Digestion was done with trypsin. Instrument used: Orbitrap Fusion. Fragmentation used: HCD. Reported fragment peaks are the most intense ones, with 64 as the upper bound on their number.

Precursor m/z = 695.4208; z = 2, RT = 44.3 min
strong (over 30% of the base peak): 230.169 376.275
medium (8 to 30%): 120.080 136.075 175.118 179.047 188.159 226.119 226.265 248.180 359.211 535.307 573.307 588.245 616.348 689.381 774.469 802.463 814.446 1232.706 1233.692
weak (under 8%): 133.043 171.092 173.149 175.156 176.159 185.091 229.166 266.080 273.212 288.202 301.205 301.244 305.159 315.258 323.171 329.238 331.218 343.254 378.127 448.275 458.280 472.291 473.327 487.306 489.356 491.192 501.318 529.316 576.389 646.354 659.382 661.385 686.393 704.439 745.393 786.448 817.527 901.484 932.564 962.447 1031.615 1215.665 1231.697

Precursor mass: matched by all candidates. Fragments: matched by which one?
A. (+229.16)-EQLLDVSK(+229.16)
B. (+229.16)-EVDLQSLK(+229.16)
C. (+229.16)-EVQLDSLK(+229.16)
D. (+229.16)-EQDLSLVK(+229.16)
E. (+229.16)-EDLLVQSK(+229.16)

The peptide is (+229.16)-EVDLQSLK(+229.16) (B). b and y ions matched: 3 for A, 13 for B, 9 for C, 3 for D and 3 for E.

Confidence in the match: very strong, 99%
Annotated peaks:
whole tag	230.169
y1	376.275
b3	573.307
b1	359.211
b5	814.446
y3	576.389
b4	686.393
y5	817.527
a1	331.218
b2	458.280
b6	901.484
y4	704.439
y6	932.564
y2	489.356
y7	1031.615
a5	786.448